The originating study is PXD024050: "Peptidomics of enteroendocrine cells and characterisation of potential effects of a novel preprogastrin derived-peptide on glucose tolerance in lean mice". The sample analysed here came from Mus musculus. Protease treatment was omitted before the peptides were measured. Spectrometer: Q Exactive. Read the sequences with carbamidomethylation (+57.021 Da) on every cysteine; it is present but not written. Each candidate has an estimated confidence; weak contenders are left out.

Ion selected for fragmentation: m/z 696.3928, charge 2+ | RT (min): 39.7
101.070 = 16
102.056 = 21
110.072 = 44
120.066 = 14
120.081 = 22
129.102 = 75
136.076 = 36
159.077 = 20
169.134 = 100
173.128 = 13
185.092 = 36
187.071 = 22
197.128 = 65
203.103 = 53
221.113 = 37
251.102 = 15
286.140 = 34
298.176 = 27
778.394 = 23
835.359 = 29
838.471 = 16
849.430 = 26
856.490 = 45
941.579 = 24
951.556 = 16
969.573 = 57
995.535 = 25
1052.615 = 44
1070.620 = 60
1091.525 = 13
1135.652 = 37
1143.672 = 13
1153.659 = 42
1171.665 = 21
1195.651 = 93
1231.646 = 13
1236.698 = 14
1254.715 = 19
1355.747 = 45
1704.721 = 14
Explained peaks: 169.134 [a2]; 1195.651 [y11]; 197.128 [b2]; 1070.620 [b10]; 969.573 [b9]; 203.103 [y2-H2O]; 856.490 [b8]; 1052.615 [b10-H2O]; 1153.659 [b11-H2O]; 221.113 [y2]; 298.176 [b3]; 995.535 [y9]; 941.579 [a9]; 1171.665 [b11]; 102.056 [y1-H2O]; 1254.715 [b12-H2O]; 951.556 [b9-H2O]; 838.471 [b8-H2O]; 120.066 [y1]; 1143.672 [a11]
Putative peptide: PVTVTRTTITTTT, very strong, 99%
Elemental formula: C59H106N16O22 | Mass error: +3.1 ppm | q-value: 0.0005 | Organism: Mus musculus | Order not fixed by the main ion series: P1-V2, T5-T8